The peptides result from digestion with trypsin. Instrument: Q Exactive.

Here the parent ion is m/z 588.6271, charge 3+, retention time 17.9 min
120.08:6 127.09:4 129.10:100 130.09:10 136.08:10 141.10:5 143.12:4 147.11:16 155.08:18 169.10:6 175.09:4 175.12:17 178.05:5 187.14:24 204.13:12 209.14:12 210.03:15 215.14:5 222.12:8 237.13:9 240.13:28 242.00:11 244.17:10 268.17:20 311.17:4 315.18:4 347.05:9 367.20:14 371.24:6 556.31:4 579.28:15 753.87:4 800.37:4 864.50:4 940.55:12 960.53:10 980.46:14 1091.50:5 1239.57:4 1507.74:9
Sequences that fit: {"EKPGIMQGTDKPDYGK": "90%"}
Error: +2.0 ppm
Explained intensity: 54%
Cleavages seen: 7 of 15
Precursor neutral mass: 1762.859 Da
Order not fixed by the main ion series: E1-K2, P3-I5, M6-Q7, G8-K11, P12-D13
Identified fragments:
* 129.10 = y1-H2O
* 240.13 = b2-H2O
* 268.17 = int(PGI)
* 147.11 = y1
* 579.28 = y5
* 980.46 = y9
* 367.20 = y3
* 204.13 = y2
* 136.08 = imm(Y)
* 130.09 = y1-NH3
* 169.10 = b3-H2O^2
* 1091.50 = y10-NH3
* 753.87 = y14^2
* 1239.57 = y11